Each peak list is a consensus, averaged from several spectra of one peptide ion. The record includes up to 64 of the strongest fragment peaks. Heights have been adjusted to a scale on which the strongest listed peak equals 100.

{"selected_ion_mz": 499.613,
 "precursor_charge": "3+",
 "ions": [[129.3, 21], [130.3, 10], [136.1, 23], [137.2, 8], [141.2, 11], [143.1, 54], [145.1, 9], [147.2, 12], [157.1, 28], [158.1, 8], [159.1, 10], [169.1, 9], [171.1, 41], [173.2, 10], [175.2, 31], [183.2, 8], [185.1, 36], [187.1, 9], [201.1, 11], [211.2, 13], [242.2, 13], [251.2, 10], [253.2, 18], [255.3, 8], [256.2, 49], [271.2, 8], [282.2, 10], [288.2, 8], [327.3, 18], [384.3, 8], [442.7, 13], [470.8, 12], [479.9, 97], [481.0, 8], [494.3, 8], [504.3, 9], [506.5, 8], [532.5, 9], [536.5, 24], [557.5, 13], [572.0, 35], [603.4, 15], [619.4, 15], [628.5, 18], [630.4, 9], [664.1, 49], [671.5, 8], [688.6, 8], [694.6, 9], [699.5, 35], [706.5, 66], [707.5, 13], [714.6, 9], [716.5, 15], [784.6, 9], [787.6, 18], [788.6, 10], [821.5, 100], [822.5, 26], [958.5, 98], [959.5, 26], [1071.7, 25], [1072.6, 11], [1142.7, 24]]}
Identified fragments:
y(1): 175.2
y(2): 288.2
y(4): 532.5
y(5): 619.4
y(6): 706.5
y(7): 821.5
y(8): 958.5
y(8)++: 479.9
y(9): 1071.7
y(9)++: 536.5
y(10): 1142.7
y(10)++: 572.0
y(11)++: 628.5
y(12)++: 664.1
y(13)++: 699.5
b(2): 171.1
b(3): 242.2
y(2)-NH3: 271.2
y(3)-NH3: 384.3
a(2): 143.1
a(4): 327.3
y(6) isotope: 707.5
y(7) isotope: 822.5
y(8) isotope: 959.5
y(9) isotope: 1072.6
Peptide candidates:
* VAALALHDSSMLLR (very high)
Matched intensity: 62%

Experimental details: Derived from Zea mays. The fragments were produced by HCD. Fragment masses are of low resolution, good to about 0.5 m/z.